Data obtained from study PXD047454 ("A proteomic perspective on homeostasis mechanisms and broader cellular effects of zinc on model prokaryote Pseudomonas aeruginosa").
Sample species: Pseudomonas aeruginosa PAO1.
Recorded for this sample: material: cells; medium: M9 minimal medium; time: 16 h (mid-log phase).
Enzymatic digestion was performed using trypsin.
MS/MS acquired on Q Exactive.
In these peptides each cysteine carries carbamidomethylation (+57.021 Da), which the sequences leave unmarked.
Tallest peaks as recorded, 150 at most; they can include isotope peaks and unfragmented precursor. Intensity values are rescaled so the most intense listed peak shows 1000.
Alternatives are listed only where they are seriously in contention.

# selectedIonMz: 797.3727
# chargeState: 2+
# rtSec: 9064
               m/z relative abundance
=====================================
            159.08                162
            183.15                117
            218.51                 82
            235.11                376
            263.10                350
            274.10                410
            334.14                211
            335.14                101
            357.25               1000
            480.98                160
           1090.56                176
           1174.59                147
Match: SADFGDSWEEIPLK
ID confidence: 60%
Could also be: none
Peak labels: [(357.25, "y3"), (159.08, "b2"), (274.10, "b3"), (235.11, "int. DF-28"), (263.10, "int. DF"), (334.14, "int. ADF"), (335.14, "int. ADF+i")]